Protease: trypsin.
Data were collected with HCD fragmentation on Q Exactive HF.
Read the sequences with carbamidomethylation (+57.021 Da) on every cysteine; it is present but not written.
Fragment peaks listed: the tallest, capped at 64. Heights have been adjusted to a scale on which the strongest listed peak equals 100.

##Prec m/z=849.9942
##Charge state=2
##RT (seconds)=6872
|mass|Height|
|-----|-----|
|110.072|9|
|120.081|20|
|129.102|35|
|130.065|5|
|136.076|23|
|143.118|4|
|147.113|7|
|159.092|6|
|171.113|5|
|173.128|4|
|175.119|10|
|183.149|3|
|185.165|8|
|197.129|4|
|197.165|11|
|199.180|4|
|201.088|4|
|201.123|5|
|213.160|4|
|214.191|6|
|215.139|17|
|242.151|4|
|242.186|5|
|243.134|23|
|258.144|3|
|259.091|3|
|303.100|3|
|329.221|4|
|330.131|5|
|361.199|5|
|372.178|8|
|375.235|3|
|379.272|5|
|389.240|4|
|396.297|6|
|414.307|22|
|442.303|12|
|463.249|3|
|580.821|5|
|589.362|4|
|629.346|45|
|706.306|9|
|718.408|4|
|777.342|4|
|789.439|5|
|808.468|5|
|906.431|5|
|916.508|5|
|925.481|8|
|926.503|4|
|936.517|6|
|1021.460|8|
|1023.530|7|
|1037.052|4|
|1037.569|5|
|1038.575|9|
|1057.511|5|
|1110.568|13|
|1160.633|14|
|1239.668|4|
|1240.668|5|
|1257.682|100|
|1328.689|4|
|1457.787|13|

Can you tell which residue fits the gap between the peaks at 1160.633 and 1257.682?
The gap equals 97.049 and corresponds to proline (P), which has a residue mass of 97.053.

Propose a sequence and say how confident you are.
#1 KISIPPFGEILELSR (prob. 0.99)

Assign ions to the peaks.
175.119 [y1], 375.235 [y3], 916.508 [y8], 1160.633 [y10], 580.821 [y10++], 1257.682 [y11], 629.346 [y11++], 1457.787 [y13], 242.186 [b2], 329.221 [b3], 442.303 [b4], 1239.668 [y11-H2O], 1240.668 [y11-NH3], 214.191 [a2], 414.307 [a4], 173.128 [int(IS-CO)], 201.123 [int(IS)], 215.139 [int(EI-CO)], 243.134 [int(EI)], 120.081 [imm F]

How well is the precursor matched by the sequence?
Calculated m/z: 849.9931; error: +1.3 ppm.